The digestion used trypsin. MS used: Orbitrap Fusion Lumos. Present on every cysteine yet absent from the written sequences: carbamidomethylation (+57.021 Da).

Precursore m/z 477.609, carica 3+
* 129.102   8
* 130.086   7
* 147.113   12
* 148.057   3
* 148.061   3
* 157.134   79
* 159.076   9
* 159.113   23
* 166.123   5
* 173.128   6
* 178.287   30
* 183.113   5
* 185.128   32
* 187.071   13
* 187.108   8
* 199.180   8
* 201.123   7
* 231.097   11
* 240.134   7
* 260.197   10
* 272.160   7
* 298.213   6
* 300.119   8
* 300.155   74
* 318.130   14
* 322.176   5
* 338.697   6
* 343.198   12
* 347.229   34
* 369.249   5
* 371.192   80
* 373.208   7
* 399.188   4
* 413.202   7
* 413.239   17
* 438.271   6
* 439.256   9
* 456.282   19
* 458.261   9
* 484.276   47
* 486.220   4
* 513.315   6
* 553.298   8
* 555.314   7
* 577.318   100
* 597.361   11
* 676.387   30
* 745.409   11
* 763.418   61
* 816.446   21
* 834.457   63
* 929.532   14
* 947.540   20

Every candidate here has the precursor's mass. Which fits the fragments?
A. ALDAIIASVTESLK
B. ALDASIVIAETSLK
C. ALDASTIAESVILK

A, which is ALDAIIASVTESLK. Matched b and y ions stand at 14 for A, 7 for B and 5 for C.

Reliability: 0.99
Peak labels: 129.102 -> y1-H2O | 130.086 -> y1-NH3 | 147.113 -> y1 | 157.134 -> a2 | 159.076 -> int AS | 159.113 -> int SV-CO | 173.128 -> int VT-CO | 183.113 -> int VT-H2O | 185.128 -> b2 | 187.071 -> int DA | 187.108 -> int SV | 201.123 -> int VT | 231.097 -> int TE | 260.197 -> y2 | 272.160 -> a3 | 298.213 -> int AII | 300.119 -> int TES-H2O | 300.155 -> b3 | 318.130 -> int TES | 338.697 -> y6++ | 343.198 -> a4 | 347.229 -> y3 | 369.249 -> int AIIA | 371.192 -> b4 | 373.208 -> y7-H2O++ | 413.239 -> int LDAI | 456.282 -> a5 | 458.261 -> y4-H2O | 484.276 -> b5 | 577.318 -> y5 | 597.361 -> b6 | 676.387 -> y6 | 745.409 -> y7-H2O | 763.418 -> y7 | 816.446 -> y8-H2O | 834.457 -> y8 | 929.532 -> y9-H2O | 947.540 -> y9